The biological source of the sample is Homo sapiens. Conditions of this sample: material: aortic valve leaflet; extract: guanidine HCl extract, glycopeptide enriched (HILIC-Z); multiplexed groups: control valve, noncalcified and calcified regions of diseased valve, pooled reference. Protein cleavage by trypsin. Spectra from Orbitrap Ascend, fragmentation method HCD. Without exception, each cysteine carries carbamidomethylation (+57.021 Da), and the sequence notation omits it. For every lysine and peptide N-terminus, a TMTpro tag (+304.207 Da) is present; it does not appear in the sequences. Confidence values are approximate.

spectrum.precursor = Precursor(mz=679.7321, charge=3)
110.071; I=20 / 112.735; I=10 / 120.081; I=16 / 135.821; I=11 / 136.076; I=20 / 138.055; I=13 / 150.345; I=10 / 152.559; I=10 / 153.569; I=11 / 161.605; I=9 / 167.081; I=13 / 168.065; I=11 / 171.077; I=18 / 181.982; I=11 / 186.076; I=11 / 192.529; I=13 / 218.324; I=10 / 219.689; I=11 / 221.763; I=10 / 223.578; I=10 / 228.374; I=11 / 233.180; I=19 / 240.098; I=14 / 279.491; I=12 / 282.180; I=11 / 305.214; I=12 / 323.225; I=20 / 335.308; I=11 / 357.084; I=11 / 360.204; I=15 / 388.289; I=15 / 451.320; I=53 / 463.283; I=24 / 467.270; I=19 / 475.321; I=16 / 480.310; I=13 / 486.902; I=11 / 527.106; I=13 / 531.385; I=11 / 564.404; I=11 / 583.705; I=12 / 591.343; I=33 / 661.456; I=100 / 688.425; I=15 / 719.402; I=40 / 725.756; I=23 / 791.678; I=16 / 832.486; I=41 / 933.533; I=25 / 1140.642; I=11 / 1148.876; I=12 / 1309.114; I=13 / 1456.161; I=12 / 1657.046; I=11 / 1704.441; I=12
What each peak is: {"451.320": "y1", "564.404": "y2", "661.456": "y3", "463.283": "b2", "591.343": "b3", "719.402": "b4", "832.486": "b5", "933.533": "b6", "305.214": "intact tag"}
Rank 1: TGQQLTSDQLPIK
Posterior probability: 99%
Alternative assignments: none
PTMs: only the fixed ones | Formula: C77[13C]14H155N19[15N]4O28 | Theoretical neutral mass: 2036.1763 Da | Bond coverage: 8 of 12 | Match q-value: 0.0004 | From protein: Target of Nesh-SH3 (ABI3BP, Q7Z7G0) | Organism: Homo sapiens | Measured neutral mass: 2036.174 Da